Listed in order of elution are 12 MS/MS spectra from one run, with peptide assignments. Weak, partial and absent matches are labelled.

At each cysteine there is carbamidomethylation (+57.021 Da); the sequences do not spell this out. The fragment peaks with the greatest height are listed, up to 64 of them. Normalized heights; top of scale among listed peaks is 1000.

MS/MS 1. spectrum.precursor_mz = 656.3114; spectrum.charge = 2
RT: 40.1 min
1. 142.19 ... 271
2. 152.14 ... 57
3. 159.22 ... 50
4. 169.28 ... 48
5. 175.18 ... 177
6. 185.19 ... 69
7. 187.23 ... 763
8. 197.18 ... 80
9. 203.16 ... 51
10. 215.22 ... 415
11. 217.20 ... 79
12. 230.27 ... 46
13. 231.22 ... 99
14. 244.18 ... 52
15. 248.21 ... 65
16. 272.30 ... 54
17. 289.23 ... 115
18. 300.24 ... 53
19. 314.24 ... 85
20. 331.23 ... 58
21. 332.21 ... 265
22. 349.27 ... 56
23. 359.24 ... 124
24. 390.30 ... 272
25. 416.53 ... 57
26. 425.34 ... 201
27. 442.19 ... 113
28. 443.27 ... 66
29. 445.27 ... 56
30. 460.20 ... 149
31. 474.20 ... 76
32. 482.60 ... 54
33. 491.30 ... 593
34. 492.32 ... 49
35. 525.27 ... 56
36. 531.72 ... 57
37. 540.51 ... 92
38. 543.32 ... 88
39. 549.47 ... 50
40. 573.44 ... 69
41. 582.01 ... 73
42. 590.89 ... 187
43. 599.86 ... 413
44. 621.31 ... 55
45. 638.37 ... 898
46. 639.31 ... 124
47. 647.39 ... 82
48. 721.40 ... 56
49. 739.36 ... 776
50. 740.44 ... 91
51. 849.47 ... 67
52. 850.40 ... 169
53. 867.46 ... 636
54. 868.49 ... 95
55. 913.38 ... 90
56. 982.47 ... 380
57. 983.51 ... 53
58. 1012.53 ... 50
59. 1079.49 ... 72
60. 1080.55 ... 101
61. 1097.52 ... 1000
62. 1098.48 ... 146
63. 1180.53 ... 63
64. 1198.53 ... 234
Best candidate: ITN(deam)DQTFTTNR
Assignment confidence: very strong
Could also be: none found
Molecular formula: C54H86N16O22
Residues the ladder does not order: none
Interpreted peaks:
175.18,y1
187.23,a2
197.18,b2-H2O
215.22,b2
289.23,y2
390.30,y3
425.34,y7-H2O^2
445.27,b4
474.20,y4-NH3
491.30,y4
492.32,y4 isotope
540.51,y9-H2O^2
549.47,y9^2
590.89,y10-H2O^2
599.86,y10^2
621.31,y5-NH3
638.37,y5
639.31,y5 isotope
647.39,parent-H2O^2
721.40,y6-H2O
739.36,y6
740.44,y6 isotope
849.47,y7-H2O
850.40,y7-NH3
867.46,y7
868.49,y7 isotope
982.47,y8
983.51,y8 isotope
1079.49,y9-H2O
1080.55,y9-NH3
1097.52,y9
1098.48,y9 isotope
1180.53,y10-H2O
1198.53,y10

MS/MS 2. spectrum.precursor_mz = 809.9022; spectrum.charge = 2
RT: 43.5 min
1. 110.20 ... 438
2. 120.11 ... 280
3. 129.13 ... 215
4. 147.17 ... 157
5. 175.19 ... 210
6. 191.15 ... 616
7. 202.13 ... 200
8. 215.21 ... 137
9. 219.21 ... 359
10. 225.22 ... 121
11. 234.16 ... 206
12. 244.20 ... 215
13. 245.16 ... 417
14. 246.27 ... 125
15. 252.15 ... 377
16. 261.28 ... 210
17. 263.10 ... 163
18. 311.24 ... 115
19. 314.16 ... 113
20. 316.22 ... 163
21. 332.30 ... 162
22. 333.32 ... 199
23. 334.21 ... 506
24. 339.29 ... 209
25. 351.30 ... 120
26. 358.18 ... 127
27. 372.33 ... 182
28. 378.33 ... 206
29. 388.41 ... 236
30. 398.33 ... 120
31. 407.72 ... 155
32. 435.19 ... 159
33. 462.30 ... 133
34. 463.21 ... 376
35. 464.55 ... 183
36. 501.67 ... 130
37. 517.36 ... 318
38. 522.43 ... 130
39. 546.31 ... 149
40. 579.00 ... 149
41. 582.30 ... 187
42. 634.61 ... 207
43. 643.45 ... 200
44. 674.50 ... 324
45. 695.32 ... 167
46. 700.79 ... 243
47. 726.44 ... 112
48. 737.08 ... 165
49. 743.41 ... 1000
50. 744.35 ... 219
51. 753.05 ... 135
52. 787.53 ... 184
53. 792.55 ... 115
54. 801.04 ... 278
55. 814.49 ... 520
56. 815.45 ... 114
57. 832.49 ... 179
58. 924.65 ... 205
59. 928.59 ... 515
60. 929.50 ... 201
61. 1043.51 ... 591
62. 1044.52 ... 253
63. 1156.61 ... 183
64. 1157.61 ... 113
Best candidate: GGHSGGEIHLGLGN(deam)ANK
Assignment confidence: strong
Could also be: GGHSGGEIHLGLGNAN(deam)K (very weak)
Molecular formula: C67H107N23O24
Residues the ladder does not order: G5-E7, G11-N14
Interpreted peaks (best match):
110.20,immonium H
129.13,y1-H2O
147.17,y1
234.16,b3-H2O
244.20,y2-NH3
252.15,b3
261.28,y2
311.24,a4
332.30,y3
339.29,b4
378.33,b5-H2O
435.19,b6-H2O
463.21,y9^2
582.30,b7
674.50,y7
695.32,b8
753.05,y15^2
787.53,y8
801.04,parent-H2O^2
814.49,b9-H2O
815.45,b9-H2O isotope
832.49,b9
924.65,y9

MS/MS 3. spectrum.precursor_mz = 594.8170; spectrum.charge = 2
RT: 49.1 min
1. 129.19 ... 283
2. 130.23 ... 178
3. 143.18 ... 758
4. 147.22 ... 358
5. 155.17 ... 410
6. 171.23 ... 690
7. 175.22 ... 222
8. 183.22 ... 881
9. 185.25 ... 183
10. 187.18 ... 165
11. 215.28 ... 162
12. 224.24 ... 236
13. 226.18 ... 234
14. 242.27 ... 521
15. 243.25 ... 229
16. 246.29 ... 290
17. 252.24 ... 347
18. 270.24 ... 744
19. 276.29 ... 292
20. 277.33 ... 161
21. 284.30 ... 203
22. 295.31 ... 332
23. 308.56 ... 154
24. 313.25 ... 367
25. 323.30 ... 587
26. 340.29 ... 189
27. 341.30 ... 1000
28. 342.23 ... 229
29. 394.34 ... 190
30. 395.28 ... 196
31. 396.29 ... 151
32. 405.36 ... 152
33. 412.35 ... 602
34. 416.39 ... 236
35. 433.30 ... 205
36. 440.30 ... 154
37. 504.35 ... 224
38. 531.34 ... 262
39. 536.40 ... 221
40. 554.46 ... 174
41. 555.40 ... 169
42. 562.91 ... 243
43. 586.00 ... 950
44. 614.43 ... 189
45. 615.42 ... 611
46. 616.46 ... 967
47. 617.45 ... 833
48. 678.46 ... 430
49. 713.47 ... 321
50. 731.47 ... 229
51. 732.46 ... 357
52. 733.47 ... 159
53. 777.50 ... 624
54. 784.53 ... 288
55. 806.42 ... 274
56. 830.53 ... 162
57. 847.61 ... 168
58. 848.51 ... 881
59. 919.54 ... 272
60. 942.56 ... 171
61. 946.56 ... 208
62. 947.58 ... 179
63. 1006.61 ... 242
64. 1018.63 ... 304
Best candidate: (+26)-VGSAAVM(ox)DAVVK
Assignment confidence: strong
Could also be: none found
Residues the ladder does not order: V1-G2, A9-V10
Interpreted peaks:
129.19,y1-H2O
147.22,y1
155.17,a2
183.22,b2
242.27,a3
246.29,y2
252.24,b3-H2O
270.24,b3
313.25,a4
323.30,b4-H2O
341.30,b4
394.34,b5-H2O
412.35,b5
416.39,y4
531.34,y5
586.00,parent-H2O^2
678.46,y6
777.50,y7
830.53,y8-H2O
848.51,y8
919.54,y9
1006.61,y10

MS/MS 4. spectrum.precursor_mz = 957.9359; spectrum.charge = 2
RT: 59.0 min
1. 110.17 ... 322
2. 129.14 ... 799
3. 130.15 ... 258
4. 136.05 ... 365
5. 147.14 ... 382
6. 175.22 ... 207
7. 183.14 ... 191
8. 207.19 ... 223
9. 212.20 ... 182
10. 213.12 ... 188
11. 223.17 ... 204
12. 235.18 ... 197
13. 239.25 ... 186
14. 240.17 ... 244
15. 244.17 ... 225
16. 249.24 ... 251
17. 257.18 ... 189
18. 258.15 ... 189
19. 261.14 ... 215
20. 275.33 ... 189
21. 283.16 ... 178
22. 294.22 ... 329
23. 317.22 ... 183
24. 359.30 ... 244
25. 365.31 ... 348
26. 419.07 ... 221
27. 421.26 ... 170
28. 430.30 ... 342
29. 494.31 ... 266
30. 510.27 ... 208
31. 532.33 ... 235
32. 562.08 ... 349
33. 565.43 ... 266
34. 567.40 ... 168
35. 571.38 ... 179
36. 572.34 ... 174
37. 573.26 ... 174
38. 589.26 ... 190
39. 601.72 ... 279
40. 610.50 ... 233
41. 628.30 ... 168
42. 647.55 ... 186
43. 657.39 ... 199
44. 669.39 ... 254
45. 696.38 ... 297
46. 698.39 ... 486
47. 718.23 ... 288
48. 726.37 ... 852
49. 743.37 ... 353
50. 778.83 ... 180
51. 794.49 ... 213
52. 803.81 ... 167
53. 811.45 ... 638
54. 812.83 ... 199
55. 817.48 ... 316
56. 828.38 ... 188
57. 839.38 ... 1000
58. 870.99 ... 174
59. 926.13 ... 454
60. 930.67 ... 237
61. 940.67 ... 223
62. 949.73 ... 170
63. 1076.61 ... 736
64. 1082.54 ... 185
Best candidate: KQEDANFSNNAMAEAFK
Assignment confidence: very strong
Could also be: none found
Molecular formula: C81H123N23O29S
Residues the ladder does not order: K1-Q2, E3-A5, N6-F7, S8-A11
Interpreted peaks:
129.14,y1-H2O
147.14,y1
239.25,b2-H2O
240.17,b2-NH3
257.18,b2
294.22,y2
365.31,y3
494.31,y4
565.43,y5
572.34,b5
610.50,b11^2
669.39,b6-NH3
696.38,y6
811.45,b15^2
1082.54,y10

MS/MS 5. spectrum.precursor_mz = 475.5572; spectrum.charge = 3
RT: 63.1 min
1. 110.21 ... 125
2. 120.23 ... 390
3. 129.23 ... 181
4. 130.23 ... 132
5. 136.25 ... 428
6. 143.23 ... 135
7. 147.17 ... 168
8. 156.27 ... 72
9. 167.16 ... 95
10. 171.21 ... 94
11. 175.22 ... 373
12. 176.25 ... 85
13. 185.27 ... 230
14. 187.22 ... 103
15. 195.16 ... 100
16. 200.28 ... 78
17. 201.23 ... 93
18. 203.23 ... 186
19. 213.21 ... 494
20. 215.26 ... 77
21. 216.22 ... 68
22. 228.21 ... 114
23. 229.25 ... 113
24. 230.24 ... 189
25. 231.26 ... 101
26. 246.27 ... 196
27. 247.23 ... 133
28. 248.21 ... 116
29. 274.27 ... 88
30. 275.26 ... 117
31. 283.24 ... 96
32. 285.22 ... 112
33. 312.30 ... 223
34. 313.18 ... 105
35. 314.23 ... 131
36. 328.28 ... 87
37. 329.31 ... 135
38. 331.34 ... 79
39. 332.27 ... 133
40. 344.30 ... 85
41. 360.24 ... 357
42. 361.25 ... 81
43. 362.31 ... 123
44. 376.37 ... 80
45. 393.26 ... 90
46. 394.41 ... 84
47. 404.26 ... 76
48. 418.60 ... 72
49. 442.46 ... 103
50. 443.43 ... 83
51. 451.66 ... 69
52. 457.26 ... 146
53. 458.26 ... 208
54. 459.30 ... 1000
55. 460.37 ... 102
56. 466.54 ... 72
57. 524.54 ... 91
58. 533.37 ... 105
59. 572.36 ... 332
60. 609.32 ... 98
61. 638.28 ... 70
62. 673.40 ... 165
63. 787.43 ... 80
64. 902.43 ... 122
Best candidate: (+26)-EGFYDNTIFHR
Assignment confidence: strong
Could also be: none found
Residues the ladder does not order: none
Interpreted peaks:
110.21,immonium H
120.23,immonium F
136.25,immonium Y
156.27,b1
175.22,y1
185.27,a2
195.16,b2-H2O
213.21,b2
230.24,y3^2
312.30,y2
332.27,a3
360.24,b3
361.25,b3 isotope
451.66,y7^2
459.30,y3
460.37,y3 isotope
533.37,y8^2
572.36,y4
638.28,b5
673.40,y5
787.43,y6
902.43,y7

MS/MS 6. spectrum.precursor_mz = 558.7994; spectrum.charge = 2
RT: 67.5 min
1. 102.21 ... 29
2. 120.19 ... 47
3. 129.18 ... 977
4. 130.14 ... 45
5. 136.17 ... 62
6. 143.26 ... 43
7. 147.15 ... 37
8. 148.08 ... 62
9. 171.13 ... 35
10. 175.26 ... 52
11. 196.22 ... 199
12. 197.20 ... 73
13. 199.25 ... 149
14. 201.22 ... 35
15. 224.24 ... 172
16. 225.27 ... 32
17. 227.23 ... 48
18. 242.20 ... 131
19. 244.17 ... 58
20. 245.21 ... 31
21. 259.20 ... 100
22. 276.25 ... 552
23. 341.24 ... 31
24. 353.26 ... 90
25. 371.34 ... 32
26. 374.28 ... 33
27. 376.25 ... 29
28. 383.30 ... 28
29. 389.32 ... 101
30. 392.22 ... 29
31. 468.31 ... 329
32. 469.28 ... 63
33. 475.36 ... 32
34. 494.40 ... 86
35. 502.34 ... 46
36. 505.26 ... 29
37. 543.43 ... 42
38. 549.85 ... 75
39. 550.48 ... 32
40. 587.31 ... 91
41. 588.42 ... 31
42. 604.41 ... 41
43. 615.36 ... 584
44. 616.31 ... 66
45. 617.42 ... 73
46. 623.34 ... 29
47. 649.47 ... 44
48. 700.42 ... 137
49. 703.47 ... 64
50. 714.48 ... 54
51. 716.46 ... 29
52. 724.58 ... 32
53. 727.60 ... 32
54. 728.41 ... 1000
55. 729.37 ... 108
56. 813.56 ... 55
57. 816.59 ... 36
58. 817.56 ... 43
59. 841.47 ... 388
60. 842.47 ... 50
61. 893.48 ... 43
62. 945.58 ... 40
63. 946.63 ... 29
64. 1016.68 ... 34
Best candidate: QLED(-h2o)FLIKE
Assignment confidence: moderate
Could also be: QLE(-h2o)DFLIKE (very weak)
Interpreted peaks (best match):
120.19,immonium F
148.08,y1
224.24,b2-H2O
242.20,b2
259.20,y2-NH3
276.25,y2
353.26,b3-H2O
389.32,y3
468.31,b4
469.28,b4 isotope
502.34,y4
549.85,parent-H2O^2
587.31,a5
615.36,b5
616.31,b5 isotope
649.47,y5
700.42,a6
728.41,b6
729.37,b6 isotope
813.56,a7
841.47,b7
842.47,b7 isotope

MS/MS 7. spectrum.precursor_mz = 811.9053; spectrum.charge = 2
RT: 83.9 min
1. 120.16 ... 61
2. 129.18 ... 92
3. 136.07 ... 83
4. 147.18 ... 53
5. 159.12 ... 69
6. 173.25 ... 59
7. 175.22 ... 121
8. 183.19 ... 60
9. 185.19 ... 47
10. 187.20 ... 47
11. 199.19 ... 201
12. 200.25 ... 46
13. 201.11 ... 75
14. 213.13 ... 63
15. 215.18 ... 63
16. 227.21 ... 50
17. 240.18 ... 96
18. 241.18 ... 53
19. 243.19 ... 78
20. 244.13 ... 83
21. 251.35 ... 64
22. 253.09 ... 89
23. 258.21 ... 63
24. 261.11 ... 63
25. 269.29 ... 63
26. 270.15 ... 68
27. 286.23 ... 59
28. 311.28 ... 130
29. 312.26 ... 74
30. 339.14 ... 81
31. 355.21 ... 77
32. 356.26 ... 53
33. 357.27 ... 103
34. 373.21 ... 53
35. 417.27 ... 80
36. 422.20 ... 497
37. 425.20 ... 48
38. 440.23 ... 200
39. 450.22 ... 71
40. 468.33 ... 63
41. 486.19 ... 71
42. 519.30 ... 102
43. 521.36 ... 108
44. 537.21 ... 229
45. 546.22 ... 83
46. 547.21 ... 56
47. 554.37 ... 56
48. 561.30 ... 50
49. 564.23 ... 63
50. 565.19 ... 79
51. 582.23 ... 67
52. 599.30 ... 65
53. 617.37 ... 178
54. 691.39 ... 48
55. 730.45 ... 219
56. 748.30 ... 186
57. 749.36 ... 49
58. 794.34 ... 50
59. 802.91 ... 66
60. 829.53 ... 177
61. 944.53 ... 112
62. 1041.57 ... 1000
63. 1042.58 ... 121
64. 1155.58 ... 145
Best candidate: EAN(-nh3)GLNPDVLAEIER
Assignment confidence: moderate
Could also be: none found
Interpreted peaks:
173.25,a2
175.22,y1
183.19,b2-H2O
201.11,b2
270.15,a3
286.23,y2-H2O
355.21,b4
417.27,y3
440.23,a5
450.22,b5-H2O
468.33,b5
521.36,y9^2
546.22,y4
554.37,a6
564.23,b6-H2O
565.19,b6-NH3
582.23,b6
599.30,y5-H2O
617.37,y5
730.45,y6
794.34,b8
802.91,parent-H2O^2
829.53,y7
944.53,y8
1041.57,y9
1042.58,y9 isotope
1155.58,y10

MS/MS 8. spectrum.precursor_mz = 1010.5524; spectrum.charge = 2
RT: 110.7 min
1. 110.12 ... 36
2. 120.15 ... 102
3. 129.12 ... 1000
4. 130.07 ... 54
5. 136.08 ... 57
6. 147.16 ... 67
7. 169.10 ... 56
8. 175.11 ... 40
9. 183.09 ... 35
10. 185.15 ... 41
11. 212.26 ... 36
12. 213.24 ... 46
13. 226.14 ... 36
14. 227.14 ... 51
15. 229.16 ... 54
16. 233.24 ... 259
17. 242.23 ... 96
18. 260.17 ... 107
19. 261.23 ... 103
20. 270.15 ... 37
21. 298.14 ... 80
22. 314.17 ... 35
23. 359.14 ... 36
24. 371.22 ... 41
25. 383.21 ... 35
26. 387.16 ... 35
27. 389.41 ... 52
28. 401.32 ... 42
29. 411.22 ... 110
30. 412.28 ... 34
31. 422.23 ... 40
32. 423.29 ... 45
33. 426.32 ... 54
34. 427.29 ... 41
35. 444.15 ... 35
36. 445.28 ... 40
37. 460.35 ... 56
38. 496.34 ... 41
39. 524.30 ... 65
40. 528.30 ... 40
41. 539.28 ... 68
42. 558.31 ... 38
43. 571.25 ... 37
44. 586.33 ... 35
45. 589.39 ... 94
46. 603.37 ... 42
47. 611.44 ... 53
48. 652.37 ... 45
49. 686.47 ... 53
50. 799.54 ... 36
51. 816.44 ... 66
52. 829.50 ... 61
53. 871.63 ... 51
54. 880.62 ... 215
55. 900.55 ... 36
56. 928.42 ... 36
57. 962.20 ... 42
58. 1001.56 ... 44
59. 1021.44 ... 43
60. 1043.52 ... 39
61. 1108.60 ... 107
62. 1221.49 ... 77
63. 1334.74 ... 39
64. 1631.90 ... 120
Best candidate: FIKPAELLSW(diox)VDETVLK
Assignment confidence: strong
Could also be: none found
Molecular formula: C95H150N20O28
Residues the ladder does not order: F1-I2, P4-E6, S9-D12, T14-V15
Interpreted peaks:
129.12,y1-H2O
147.16,y1
233.24,a2
242.23,y2-H2O
260.17,y2
261.23,b2
371.22,b3-H2O
389.41,b3
460.35,y4
539.28,b5-H2O
589.39,y5
611.44,y10^2
686.47,b6
799.54,b7
816.44,y14^2
880.62,y15^2
1001.56,parent-H2O^2
1108.60,y9
1334.74,y11
1631.90,y14

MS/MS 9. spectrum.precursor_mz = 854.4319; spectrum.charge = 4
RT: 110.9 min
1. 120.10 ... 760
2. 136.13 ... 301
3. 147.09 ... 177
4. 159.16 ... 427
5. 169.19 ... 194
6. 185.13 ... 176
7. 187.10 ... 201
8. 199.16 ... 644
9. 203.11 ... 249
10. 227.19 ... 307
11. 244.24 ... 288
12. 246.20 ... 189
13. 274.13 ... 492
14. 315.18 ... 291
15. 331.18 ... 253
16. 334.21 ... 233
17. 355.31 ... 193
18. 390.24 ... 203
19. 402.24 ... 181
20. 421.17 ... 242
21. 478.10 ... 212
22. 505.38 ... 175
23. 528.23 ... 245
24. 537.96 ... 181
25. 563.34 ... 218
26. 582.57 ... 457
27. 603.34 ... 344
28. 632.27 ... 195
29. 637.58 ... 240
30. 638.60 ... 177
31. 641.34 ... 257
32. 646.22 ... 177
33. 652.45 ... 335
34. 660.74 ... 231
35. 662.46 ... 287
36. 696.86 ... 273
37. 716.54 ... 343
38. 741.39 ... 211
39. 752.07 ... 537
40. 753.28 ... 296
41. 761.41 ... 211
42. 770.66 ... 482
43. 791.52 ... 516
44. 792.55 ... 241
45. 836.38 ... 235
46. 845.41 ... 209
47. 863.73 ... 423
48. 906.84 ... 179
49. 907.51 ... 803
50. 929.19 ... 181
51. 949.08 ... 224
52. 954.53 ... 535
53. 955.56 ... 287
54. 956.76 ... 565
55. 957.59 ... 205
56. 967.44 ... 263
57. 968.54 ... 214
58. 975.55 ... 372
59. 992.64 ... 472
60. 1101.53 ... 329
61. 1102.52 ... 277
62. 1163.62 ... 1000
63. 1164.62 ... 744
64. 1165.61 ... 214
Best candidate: LIAQHVEYFSDQAVSWFTQPVLTTFDKDK isolated at M+1
Assignment confidence: very strong
Could also be: none found
Molecular formula: C159H233N37O47
Residues the ladder does not order: A3-H5, S10-Q12, T18-Q19, P20-V21, L22-T24, K27-D28
Interpreted peaks:
120.10,immonium F
136.13,immonium Y
147.09,y1
159.16,immonium W
199.16,a2
227.19,b2
390.24,y3
478.10,b8^2
505.38,y4
563.34,b5
582.57,y10^2
652.45,y5
662.46,b6
696.86,y12^2
716.54,b12^2
752.07,b13^2
770.66,y13^2
791.52,b7
792.55,b7 isotope
845.41,b15^2
863.73,y14^2
906.84,y15^2
929.19,b16-H2O^2
954.53,b8
955.56,b8 isotope
956.76,y16^2
967.44,y8
1101.53,b9
1102.52,b9 isotope
1163.62,y10
1164.62,y10 isotope

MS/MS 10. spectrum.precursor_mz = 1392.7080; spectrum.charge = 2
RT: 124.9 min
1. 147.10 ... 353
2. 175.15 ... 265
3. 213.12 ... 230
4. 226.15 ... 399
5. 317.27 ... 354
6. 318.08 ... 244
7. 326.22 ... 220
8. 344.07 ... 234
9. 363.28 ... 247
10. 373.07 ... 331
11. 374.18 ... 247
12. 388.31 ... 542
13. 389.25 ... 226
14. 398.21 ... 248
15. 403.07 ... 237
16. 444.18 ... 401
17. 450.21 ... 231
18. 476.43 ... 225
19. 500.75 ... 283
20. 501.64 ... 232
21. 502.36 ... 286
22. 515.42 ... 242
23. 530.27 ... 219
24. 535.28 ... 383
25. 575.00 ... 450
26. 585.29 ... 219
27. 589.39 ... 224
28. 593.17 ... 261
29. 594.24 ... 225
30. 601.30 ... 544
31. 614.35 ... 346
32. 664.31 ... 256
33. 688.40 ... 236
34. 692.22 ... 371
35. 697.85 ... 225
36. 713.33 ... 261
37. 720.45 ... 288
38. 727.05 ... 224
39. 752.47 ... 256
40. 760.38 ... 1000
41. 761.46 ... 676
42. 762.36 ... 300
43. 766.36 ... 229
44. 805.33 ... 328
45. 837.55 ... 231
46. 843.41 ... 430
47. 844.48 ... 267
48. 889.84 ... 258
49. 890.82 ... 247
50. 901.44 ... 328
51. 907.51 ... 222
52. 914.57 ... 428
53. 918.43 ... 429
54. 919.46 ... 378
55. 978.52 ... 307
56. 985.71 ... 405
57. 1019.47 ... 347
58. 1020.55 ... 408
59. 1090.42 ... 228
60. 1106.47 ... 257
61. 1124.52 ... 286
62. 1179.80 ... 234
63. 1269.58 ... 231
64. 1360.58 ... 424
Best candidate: EVDWTQLDHVIDAVIAAM(ox)PQFAGIK isolated at M+1
Assignment confidence: strong
Could also be: none found
Molecular formula: C126H195N31O38S
Residues the ladder does not order: E1-D3, T5-H9, V10-A16, P19-Q20, G23-I24
Interpreted peaks:
147.10,y1
317.27,y3
326.22,b3-H2O
344.07,b3
388.31,y4
530.27,b4
535.28,y5
760.38,y7
907.51,y8
978.52,y9
1106.47,b9-H2O
1124.52,b9

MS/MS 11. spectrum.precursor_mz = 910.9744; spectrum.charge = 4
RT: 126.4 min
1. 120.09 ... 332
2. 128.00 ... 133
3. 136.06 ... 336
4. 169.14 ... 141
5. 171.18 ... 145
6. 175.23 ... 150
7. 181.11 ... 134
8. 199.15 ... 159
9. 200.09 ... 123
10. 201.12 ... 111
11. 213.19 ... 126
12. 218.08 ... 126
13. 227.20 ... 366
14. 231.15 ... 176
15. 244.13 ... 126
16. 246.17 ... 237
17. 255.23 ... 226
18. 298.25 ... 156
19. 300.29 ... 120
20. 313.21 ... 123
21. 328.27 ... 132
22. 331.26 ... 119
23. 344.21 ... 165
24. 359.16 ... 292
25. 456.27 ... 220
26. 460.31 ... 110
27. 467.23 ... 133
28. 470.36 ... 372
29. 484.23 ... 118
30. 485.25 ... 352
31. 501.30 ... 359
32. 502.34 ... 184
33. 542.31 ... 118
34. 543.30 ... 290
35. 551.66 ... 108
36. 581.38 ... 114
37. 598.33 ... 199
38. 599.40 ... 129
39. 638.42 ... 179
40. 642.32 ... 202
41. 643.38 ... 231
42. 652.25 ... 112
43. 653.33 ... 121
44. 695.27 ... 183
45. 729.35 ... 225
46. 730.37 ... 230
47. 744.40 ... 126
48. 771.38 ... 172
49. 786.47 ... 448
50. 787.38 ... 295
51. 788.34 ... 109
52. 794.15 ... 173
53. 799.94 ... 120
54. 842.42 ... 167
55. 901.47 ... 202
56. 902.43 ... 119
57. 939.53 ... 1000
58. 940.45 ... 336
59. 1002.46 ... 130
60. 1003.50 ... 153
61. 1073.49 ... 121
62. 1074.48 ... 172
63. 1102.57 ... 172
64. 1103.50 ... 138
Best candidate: (ac)-IVTEIFDEVAEAHLIQPTFITEYPAEVSPLAR
Assignment confidence: weak
Could also be: none found
Interpreted peaks:
120.09,immonium F
128.00,a1 or b2^2
136.06,immonium Y
175.23,y1
227.20,a2
246.17,y2
255.23,b2
328.27,a3
359.16,y3
456.27,y4
467.23,b4-H2O
470.36,y9^2
485.25,b4
543.30,y5
598.33,b5
642.32,y6
771.38,y7
842.42,y8
939.53,y9
940.45,y9 isotope
1102.57,y10
1103.50,y10 isotope

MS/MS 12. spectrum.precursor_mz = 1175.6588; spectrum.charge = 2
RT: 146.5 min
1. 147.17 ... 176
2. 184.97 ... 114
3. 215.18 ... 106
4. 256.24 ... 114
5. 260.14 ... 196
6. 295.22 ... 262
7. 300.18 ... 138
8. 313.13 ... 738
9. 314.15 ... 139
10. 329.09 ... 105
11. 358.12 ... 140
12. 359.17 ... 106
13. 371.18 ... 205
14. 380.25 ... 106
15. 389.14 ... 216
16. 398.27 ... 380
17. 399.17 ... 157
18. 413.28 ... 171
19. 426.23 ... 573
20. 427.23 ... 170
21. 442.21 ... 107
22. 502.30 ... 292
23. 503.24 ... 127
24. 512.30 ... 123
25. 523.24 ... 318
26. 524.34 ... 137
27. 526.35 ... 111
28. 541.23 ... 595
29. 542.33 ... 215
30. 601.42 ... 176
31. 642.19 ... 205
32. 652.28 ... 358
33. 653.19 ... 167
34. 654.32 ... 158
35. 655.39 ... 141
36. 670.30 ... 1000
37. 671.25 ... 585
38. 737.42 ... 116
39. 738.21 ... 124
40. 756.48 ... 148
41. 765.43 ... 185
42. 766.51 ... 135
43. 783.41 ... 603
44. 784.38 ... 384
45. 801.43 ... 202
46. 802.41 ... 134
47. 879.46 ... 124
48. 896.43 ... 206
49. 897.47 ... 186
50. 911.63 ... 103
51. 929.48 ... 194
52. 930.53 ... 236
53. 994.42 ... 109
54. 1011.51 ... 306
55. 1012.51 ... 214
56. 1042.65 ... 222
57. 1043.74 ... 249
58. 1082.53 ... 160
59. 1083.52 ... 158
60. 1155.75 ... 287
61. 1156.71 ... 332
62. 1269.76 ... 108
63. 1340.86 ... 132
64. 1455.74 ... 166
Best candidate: (+26)-AGTGIDELLDAILLQAEVLELK
Assignment confidence: strong
Could also be: none found
Residues the ladder does not order: A1-T3, A16-E17
Interpreted peaks:
147.17,y1
256.24,b3
260.14,y2
295.22,b4-H2O
313.13,b4
371.18,y3-H2O
389.14,y3
398.27,a5
426.23,b5
427.23,b5 isotope
502.30,y4
503.24,y4 isotope
523.24,b6-H2O
524.34,b6-H2O isotope
541.23,b6
542.33,b6 isotope
601.42,y5
652.28,b7-H2O
653.19,b7-H2O isotope
670.30,b7
765.43,b8-H2O
783.41,b8
784.38,b8 isotope
801.43,y7
802.41,y7 isotope
896.43,b9
929.48,y8
1011.51,b10
1012.51,b10 isotope
1042.65,y9
1082.53,b11
1155.75,y10

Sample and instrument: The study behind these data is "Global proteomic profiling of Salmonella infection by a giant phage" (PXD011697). Experimental condition: organism: Salmonella enterica serovar Typhimurium; material: cells; medium: M9CA medium with glucose. Digestion of the proteins employed trypsin. MS instrument: Orbitrap Fusion Lumos. MS2 resolution: low (0.5 m/z tolerance).